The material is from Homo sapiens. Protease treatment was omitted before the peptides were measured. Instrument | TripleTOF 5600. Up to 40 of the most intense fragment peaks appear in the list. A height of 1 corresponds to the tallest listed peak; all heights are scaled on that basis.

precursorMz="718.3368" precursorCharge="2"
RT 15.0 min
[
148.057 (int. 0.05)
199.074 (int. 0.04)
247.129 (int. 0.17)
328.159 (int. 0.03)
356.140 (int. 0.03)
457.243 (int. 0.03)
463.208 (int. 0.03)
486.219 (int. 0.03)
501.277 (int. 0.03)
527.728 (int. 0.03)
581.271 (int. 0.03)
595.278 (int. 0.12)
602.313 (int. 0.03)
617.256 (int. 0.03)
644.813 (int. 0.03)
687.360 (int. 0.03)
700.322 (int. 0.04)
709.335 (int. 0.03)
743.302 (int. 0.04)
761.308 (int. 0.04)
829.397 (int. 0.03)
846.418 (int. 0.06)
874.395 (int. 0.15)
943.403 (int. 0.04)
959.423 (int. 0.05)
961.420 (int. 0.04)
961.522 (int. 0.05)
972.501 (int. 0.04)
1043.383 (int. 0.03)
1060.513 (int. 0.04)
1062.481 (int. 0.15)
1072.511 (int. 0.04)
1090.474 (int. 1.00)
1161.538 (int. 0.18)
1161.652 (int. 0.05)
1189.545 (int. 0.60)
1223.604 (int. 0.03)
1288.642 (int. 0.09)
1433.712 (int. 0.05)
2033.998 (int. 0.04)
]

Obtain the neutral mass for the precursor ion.
Computed: 1434.659 Da. Method: (m/z − 1.00728) × 2.

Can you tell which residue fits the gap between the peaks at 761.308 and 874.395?
The gap amounts to 113.087; the matching residue is leucine or isoleucine (L/I) at residue mass 113.084.

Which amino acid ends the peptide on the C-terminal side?
Glutamate, written E.

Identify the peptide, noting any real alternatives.
DTEDRSGLSEVVE 99%

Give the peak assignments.
y1 = 148.057 | y2 = 247.129 | b5 = 617.256 | b7 = 761.308 | b8 = 874.395 | b9 = 961.420 | b10 = 1090.474 | b11 = 1189.545 | b11^2 = 595.278 | b12 = 1288.642 | b12^2 = 644.813 | y4-H2O = 457.243 | y10-H2O = 1072.511 | b2-H2O = 199.074 | b7-H2O = 743.302 | b9-H2O = 943.403 | a10 = 1062.481 | a11 = 1161.538 | parent-H2O^2 = 709.335

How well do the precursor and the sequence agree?
Calc. m/z 718.3310, error +8.1 ppm.

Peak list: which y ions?
y1 and y2.

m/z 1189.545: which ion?
It is b11 at m/z 1189.545: the first 11 residues (DTEDRSGLSEV), charge 1+.